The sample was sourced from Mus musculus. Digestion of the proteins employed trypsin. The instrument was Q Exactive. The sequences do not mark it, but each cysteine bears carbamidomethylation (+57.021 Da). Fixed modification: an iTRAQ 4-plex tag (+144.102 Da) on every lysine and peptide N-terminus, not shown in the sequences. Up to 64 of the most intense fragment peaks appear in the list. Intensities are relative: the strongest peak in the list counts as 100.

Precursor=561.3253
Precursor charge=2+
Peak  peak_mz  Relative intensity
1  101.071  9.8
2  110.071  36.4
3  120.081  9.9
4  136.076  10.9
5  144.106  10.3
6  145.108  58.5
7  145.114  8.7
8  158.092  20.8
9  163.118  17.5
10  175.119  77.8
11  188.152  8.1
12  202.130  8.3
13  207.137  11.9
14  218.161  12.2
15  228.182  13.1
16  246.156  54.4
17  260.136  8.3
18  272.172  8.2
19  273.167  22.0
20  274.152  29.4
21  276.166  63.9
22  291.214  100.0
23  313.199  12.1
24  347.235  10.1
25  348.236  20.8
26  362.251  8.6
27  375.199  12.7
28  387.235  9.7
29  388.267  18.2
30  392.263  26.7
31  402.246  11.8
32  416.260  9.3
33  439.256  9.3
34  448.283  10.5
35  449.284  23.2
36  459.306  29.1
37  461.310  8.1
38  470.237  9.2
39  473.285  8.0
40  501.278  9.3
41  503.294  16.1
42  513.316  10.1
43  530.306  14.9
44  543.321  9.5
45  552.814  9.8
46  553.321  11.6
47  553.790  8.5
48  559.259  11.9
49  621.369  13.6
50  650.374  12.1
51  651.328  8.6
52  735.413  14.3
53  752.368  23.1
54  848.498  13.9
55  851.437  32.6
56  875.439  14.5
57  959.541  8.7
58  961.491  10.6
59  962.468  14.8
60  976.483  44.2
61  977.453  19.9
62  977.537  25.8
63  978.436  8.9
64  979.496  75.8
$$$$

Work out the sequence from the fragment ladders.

The precursor appears at m/z 561.3253 with charge 2+; its neutral mass is 1120.636 Da.

y ions read from the C-terminal end; the starting point is water plus a proton (19.018):
y1 291.214: +272.196 = K(+144.10)
y2 392.263: +101.049 = T
y4 621.369: +229.106 = a gap consistent with Q + T
y5 735.413: +114.044 = N
y6 848.498: +113.085 = L/I
From the end of the y ladder to the whole peptide (MH+): 273.15 = E with the terminal +144.10

The b series goes from the N-terminus, and its starting value is a proton (1.007):
b1 274.152: +273.145 = E with the terminal +144.10
b2 387.235: +113.083 = L/I
b3 501.278: +114.043 = N

Combined: ELN{229.106}TK. These steps give only the mass of each gap. Any L could be I.

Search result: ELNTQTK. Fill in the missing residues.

TQ accounts for the 229.106 gap (calc. 229.106).
Calculated mass 1120.633 Da; observed 1120.636 Da.

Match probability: 98%
What each peak is: y1 at 291.214, y2 at 392.263, y4 at 621.369, y5 at 735.413, y6 at 848.498, b1 at 274.152, b2 at 387.235, b3 at 501.278, y3-NH3 at 503.294, a1 at 246.156, a3 at 473.285, p-NH3(2+) at 552.814, Q immonium at 101.071, intact tag at 145.108, p-NH3(2+) M+1 at 553.321